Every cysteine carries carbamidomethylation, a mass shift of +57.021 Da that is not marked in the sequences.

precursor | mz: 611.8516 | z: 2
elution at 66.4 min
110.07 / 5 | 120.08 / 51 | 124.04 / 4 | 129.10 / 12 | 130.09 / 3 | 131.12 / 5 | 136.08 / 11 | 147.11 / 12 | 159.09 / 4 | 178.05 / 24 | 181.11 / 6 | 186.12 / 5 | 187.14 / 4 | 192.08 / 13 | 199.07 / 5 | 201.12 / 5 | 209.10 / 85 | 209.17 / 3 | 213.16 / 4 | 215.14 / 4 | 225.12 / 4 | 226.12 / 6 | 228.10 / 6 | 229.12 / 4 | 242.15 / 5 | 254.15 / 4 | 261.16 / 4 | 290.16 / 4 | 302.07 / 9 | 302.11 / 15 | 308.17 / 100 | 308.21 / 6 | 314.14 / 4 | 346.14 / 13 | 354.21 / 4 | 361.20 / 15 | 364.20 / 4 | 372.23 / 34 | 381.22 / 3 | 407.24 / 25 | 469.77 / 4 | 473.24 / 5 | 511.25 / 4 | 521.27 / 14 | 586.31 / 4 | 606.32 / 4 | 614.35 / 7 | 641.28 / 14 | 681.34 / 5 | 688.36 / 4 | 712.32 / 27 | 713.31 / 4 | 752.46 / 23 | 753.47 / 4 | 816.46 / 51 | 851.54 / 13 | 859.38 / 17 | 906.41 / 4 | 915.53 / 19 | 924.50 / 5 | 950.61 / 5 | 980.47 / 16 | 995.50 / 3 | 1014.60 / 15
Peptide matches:
* AHVVPIAQM[Oxidation]IK, 0.98
Formula: C55H95N15O14S
Precursor error: -1.4 ppm
Cleavages seen: 5 of 10
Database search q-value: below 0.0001
Protein: PTS system mannose-specific EIIAB component (BSQ49_11165, A0A3Q8CAH5)
Organism: Liquorilactobacillus hordei
Measured neutral mass: 1221.689 Da
Order not shown by the fragments: A1-H2, P5-I6, A7-I10
Assigned peaks:
110.07,imm H
129.10,y1-H2O
130.09,y1-NH3
147.11,y1
181.11,a2
209.10,b2
290.16,b3-H2O
308.17,b3
407.24,b4
606.32,y5
752.46,y7-CH4SO
851.54,y8-CH4SO
915.53,y8
1014.60,y9

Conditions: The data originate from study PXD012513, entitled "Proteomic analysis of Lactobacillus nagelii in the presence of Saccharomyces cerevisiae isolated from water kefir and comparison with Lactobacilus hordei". Label-free proteomics of water kefir lactic acid bacteria (Lactobacillus nagelii and Lactobacillus hordei) grown alone or in co-culture with Saccharomyces cerevisiae, to predict metabolic exchange between bacteria and yeast. Cultures were grown in water kefir medium for 10 h in triplicate; this dataset holds a single-culture L. hordei run. The protein sample was treated with trypsin for digestion. The instrument in this experiment was Q Exactive HF; ions were fragmented by HCD.